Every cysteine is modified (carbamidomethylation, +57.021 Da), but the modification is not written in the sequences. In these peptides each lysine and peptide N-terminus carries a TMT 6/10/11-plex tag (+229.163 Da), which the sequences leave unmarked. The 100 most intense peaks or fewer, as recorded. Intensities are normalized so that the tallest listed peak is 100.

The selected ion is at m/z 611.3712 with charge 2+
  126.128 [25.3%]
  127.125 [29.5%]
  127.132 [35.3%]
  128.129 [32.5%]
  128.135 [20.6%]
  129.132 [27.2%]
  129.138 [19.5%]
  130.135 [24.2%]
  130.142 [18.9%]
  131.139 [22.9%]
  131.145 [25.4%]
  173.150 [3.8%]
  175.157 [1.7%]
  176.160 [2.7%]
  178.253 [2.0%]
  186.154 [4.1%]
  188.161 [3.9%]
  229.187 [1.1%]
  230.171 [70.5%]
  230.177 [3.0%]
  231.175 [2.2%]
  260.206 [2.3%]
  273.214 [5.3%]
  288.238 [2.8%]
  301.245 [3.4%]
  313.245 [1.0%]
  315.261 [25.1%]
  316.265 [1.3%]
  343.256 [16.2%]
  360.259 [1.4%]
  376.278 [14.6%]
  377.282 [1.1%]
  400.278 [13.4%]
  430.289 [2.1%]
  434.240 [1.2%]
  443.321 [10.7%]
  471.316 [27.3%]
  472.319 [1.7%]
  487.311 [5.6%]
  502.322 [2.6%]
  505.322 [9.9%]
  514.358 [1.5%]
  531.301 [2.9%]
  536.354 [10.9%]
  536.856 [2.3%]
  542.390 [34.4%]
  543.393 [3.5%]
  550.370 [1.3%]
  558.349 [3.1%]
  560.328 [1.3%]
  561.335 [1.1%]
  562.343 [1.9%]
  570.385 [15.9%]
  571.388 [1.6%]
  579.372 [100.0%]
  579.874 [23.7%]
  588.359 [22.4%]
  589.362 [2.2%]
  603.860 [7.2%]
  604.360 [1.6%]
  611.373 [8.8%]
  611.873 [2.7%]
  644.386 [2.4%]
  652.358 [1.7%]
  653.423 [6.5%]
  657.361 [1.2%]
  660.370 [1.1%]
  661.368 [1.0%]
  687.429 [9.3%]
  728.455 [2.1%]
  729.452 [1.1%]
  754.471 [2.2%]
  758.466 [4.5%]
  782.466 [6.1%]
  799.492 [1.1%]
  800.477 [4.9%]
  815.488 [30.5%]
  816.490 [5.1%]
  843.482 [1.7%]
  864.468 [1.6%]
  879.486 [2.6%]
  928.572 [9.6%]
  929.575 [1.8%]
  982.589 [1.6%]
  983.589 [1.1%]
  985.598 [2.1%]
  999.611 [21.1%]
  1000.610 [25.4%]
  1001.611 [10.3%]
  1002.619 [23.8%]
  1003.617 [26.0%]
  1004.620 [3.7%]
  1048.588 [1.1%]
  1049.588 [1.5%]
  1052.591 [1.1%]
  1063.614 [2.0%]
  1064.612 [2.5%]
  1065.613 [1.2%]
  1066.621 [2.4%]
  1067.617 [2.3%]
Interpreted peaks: 376.28 = y1 | 505.32 = y2 | 652.36 = y3 | 879.49 = y6 | 343.26 = b1 | 400.28 = b2 | 471.32 = b3 | 570.39 = b4 | 487.31 = y2-H2O | 588.36 = y3-CH4SO | 687.43 = y4-CH4SO | 758.47 = y5-CH4SO | 815.49 = y6-CH4SO | 653.42 = b5-CH4SO | 782.47 = b6-CH4SO | 315.26 = a1 | 443.32 = a3 | 542.39 = a4 | 579.37 = p-CH4SO 2+ | 611.37 = p 2+ | 230.17 = intact tag | 126.13 = reporter ion | 127.13 = reporter ion | 127.13 = reporter ion | 128.13 = reporter ion | 128.14 = reporter ion | 129.13 = reporter ion | 129.14 = reporter ion | 130.14 = reporter ion | 130.14 = reporter ion | 131.14 = reporter ion | 131.15 = reporter ion | 231.18 = intact tag 13C | 316.27 = a1 13C | 377.28 = y1 13C | 472.32 = b3 13C | 543.39 = a4 13C | 571.39 = b4 13C | 579.87 = p-CH4SO 2+ 13C | 589.36 = y3-CH4SO 13C | 611.87 = p 2+ 13C | 816.49 = y6-CH4SO 13C
What it could be:
- IGAVM(ox)EK, 99%
Modifications: oxidation on M5 | Theoretical neutral mass: 1220.7204 Da | Mass error: +6.1 ppm | Bonds covered: 6 of 6 | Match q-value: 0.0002 | Organism: Desulfitobacterium hafniense | Observed mass: 1220.728 Da | Order not shown by the fragments: none

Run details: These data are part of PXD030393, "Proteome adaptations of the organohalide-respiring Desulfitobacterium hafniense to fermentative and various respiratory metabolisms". The sample was prepared from Desulfitobacterium hafniense DCB-2. Conditions of this sample: strain: DCB-2; material: cells; extract: OFF-Gel peptide fraction; fraction: 07. Digestion was done with trypsin. MS2 spectra: HCD, acquired on Orbitrap Fusion Lumos.